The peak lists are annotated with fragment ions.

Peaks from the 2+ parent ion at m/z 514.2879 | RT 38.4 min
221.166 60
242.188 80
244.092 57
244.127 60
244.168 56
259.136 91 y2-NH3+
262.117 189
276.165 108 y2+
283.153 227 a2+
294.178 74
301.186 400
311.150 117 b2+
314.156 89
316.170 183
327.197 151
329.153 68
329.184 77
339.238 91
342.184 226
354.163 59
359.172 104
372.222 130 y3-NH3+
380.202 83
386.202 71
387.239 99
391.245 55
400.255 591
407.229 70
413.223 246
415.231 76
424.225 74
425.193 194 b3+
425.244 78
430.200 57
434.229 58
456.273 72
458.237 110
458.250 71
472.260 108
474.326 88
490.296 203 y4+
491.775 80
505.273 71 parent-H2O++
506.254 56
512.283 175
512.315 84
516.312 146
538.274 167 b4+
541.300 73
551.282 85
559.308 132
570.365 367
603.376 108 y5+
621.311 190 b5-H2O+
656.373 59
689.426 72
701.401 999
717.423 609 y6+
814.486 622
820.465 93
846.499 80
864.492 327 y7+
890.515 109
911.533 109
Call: (+26.02)-HFNITLTR, probability 85%
Modified residues: an acetaldehyde adduct on the N-terminus | Calculated mass: 1026.5611 Da | Error: +0.2 ppm | Intensity explained: 26% | Bond coverage: 5 of 7 | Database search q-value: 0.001 | Measured neutral mass: 1026.561 Da

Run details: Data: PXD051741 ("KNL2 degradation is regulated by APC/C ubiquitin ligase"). Species sampled: Arabidopsis thaliana. Sample details: extract: IgG bead affinity purification, in-gel tryptic digest. Proteins were digested with trypsin. Which instrument? maXis.